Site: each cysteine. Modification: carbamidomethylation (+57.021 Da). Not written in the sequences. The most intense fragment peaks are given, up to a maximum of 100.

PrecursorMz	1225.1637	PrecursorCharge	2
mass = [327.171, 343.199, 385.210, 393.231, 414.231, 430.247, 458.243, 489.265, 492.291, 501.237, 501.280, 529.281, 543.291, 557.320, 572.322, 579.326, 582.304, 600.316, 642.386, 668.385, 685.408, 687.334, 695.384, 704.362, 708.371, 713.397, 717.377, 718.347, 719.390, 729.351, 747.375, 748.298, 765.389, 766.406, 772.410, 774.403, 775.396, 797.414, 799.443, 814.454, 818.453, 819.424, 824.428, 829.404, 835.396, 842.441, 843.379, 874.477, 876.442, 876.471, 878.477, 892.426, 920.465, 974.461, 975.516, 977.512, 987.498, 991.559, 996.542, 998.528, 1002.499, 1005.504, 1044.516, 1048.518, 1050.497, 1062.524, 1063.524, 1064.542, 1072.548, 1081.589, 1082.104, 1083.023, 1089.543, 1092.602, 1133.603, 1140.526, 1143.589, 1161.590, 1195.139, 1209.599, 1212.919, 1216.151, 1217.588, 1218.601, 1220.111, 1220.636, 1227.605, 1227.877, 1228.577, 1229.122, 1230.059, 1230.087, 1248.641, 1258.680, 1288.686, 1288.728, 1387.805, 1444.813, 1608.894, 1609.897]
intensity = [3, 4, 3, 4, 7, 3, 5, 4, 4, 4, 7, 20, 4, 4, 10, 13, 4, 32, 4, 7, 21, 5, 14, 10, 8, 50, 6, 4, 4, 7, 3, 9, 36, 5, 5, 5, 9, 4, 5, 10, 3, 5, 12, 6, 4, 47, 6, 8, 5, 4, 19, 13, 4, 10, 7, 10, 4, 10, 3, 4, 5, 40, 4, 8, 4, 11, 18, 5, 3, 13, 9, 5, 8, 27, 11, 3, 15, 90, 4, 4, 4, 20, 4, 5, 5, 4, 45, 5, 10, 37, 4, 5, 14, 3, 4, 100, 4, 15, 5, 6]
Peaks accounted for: 393.231 = y3 +FAR; 492.291 = y4 +V; 579.326 = y5 +S; 708.371 = y6 +E; 765.389 = y7 +G; 878.477 = y8 +I; 991.559 = y9 +L; 1092.602 = y10 +T; 1288.728 = y12 +PV; 1387.805 = y13 +V; 1444.813 = y14 +G; 996.542 = y19^2+; 1081.589 = y21^2+ +GI; 458.243 = b4; 529.281 = b5 +A; 600.316 = b6 +A; 713.397 = b7 +L; 842.441 = b8 +E; 1005.504 = b9 +Y; 1062.524 = b10 +G; 1161.590 = b11 +V; 747.375 = y7-H2O; 685.408 = y13-H2O^2+; 582.304 = b6-H2O; 695.384 = b7-H2O; 824.428 = b8-H2O; 987.498 = b9-H2O; 1044.516 = b10-H2O; 1143.589 = b11-H2O; 430.247 = a4; 501.280 = a5; 572.322 = a6; 977.512 = a9; 1133.603 = a11; 1216.151 = precursor-H2O^2+; 385.210 = internal AALE
Suggested sequence: TWGIAALEYGVPVTLIGESVFAR
Match confidence: low
Other contenders: WTGIAALEYGVPVTLIGESVFAR [very low]

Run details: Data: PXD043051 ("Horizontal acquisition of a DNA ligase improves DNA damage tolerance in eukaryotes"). The biological material was derived from Adineta vaga. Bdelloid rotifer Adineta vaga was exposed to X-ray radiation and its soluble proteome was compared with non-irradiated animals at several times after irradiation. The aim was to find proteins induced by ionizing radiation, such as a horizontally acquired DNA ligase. Sample conditions: material: whole animal soluble protein extract. Digestion was done with trypsin. The instrument in this experiment was timsTOF Pro.